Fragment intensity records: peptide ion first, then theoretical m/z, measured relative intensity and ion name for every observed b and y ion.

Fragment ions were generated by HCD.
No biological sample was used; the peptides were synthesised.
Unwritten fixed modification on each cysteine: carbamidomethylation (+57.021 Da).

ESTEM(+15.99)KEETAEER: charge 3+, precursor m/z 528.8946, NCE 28
175.119	8	y_1+
217.082	12	b_2+
217.106	2	y_3++
252.624	14	y_4++
303.148	25	y_5++
304.162	33	y_2+
367.669	2	y_6++
426.176	2	b_7++
432.191	1	y_7++
433.204	72	y_3+
447.172	1	b_4+
490.698	3	b_8++
496.238	45	y_8++
504.241	93	y_4+
541.221	2	b_9++
569.756	72	y_9++
605.289	100	y_5+
634.277	30	y_10++
684.801	73	y_11++
728.317	24	y_12++
734.332	31	y_6+
851.345	2	b_7+
863.374	10	y_7+
980.388	3	b_8+
991.469	2	y_8+

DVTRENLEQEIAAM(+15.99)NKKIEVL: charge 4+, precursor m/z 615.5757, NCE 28
132.102	69	y_1+
215.103	38	b_2+
231.170	12	y_2+
414.714	24	b_7++
479.235	11	b_8++
531.305	17	y_9++
566.823	71	y_10++
623.365	79	y_11++
687.887	90	y_12++
715.337	71	b_6+
749.067	80	y_19+++
751.916	100	y_13++
816.437	46	y_14++
828.421	76	b_7+
957.464	29	b_8+

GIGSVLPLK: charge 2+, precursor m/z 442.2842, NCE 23
147.113	3	y_1+
171.113	24	b_2+
228.134	3	b_3+
260.197	1	y_2+
285.205	1	y_5++
315.166	2	b_4+
357.250	21	y_3+
413.773	1	y_8++
414.235	1	b_5+
470.334	9	y_4+
527.319	1	b_6+
569.402	7	y_5+
624.372	1	b_7+
656.434	7	y_6+
713.456	100	y_7+
737.456	1	b_8+

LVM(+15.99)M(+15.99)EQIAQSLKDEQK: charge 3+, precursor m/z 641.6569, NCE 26
147.113	6	y_1+
213.160	26	b_2+
275.171	4	y_2+
360.195	6	b_3+
644.349	6	y_11++
647.336	4	y_5+
708.870	13	y_12++
782.388	28	y_13++
824.900	18	b_14++
847.452	6	y_7+
855.906	100	y_14++
905.440	8	y_15++

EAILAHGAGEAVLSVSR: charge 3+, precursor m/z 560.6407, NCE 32
175.119	5	y_1+
201.087	10	b_2+
262.151	7	y_2+
281.171	6	y_5++
314.171	3	b_3+
330.706	1	y_6++
361.219	16	y_3+
410.719	1	b_9++
427.255	1	b_4+
448.251	87	y_4+
475.241	3	b_10++
510.759	4	b_11++
561.336	100	y_5+
591.815	13	y_12++
627.333	6	y_13++
635.351	3	b_6+
660.404	21	y_6+
683.875	11	y_14++
692.373	1	b_7+
731.441	11	y_7+
740.418	13	y_15++
763.410	2	b_8+
775.936	3	y_16++
820.431	5	b_9+
917.505	5	y_9+
949.474	11	b_10+
988.542	2	y_10+
1020.511	28	b_11+
1045.564	10	y_11+
1119.579	9	b_12+
1182.623	1	y_12+

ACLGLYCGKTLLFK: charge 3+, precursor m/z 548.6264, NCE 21
147.113	1	y_1+
232.075	52	b_2+
294.181	2	y_2+
345.159	10	b_3+
402.181	1	b_4+
403.760	1	y_7++
407.265	1	y_3+
483.776	1	y_8++
515.265	1	b_5+
520.349	1	y_4+
562.765	1	b_10++
565.307	8	y_9++
619.307	1	b_11++
621.397	1	y_5+
621.849	5	y_10++
650.360	72	y_11++
675.849	1	b_12++
706.902	100	y_12++
749.492	1	y_6+
786.917	4	y_13++
806.513	1	y_7+
966.544	1	y_8+
1129.607	1	y_9+
1350.691	1	b_12+

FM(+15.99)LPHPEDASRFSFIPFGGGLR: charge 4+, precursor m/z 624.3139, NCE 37
175.119	23	y_1+
295.111	22	b_2+
352.198	19	y_7++
408.195	9	b_3+
459.267	33	y_5+
606.336	34	y_6+
649.303	8	b_11++
696.353	6	y_19+++
703.389	65	y_7+
756.410	14	y_14++
813.923	13	y_15++
839.888	10	b_14++
878.444	9	y_16++
896.430	6	b_15++
926.971	100	y_17++
963.541	7	y_9+
995.500	13	y_18++
1044.026	7	y_19++
1197.641	8	y_11+

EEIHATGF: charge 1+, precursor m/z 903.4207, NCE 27
259.092	7	b_2+
509.235	64	b_4+
532.251	52	y_5+
580.273	100	b_5+
645.336	16	y_6+
681.320	53	b_6+
738.342	24	b_7+

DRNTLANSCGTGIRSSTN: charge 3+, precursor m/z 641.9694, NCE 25
133.061	76	y_1+
234.108	23	y_2+
272.135	5	b_2+
300.659	5	b_5++
321.140	3	y_3+
336.177	7	b_6++
367.693	9	y_7++
386.178	2	b_3+
393.199	19	b_7++
408.173	7	y_4+
418.217	12	y_8++
436.715	61	b_8++
446.728	12	y_9++
487.226	16	b_4+
516.730	7	b_9++
526.743	20	y_10++
545.241	6	b_10++
564.274	57	y_5+
570.259	16	y_11++
595.765	13	b_11++
600.310	50	b_5+
624.275	35	b_12++
627.281	10	y_12++
662.799	5	y_13++
671.347	70	b_6+
677.358	26	y_6+
734.379	92	y_7+
758.868	26	b_14++
785.390	62	b_7+
802.384	10	b_15++
835.427	33	y_8+
845.900	31	b_16++
872.422	33	b_8+
892.448	100	y_9+
896.424	73	b_17++
1032.453	15	b_9+
1052.479	17	y_10+
1089.474	9	b_10+
1139.511	8	y_11+
1190.522	3	b_11+
1247.543	3	b_12+
1253.554	2	y_12+

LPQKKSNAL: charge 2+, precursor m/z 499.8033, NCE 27
211.144	7	b_2+
434.256	10	b_8++
443.261	100	y_8++
660.404	6	y_6+
788.462	10	y_7+
867.505	3	b_8+
885.515	6	y_8+

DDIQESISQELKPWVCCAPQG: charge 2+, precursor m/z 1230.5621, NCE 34
204.098	12	y_2+
231.061	2	b_2+
301.151	100	y_3+
344.145	9	b_3+
372.188	11	y_4+
472.204	7	b_4+
532.218	1	y_5+
601.246	10	b_5+
688.278	7	b_6+
692.249	4	y_6+
801.362	2	b_7+
1016.453	2	b_9+
1074.450	8	y_9+
1145.496	5	b_10+
1202.545	6	y_10+

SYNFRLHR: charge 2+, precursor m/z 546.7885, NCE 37
175.119	100	y_1+
251.103	20	b_2+
291.185	1	y_4++
312.178	14	y_2+
364.719	5	y_5++
365.146	10	b_3+
421.741	4	y_6++
425.262	19	y_3+
459.733	2	b_7++
503.272	4	y_7++
512.214	4	b_4+
581.363	1	y_4+
668.315	23	b_5+
781.399	11	b_6+
842.474	2	y_6+
918.458	26	b_7+

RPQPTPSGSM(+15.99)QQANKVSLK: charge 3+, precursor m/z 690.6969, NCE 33
147.113	63	y_1+
260.197	23	y_2+
339.190	16	b_6++
347.229	64	y_3+
446.297	25	y_4+
528.251	20	b_10++
580.320	100	b_5+
688.435	35	y_6+
691.828	42	b_13++
759.472	61	y_7+
764.405	27	b_7+
821.426	39	b_8+
862.431	17	b_16++
887.531	35	y_8+
905.947	16	b_17++
908.458	45	b_9+
1015.589	31	y_9+
1055.494	27	b_10+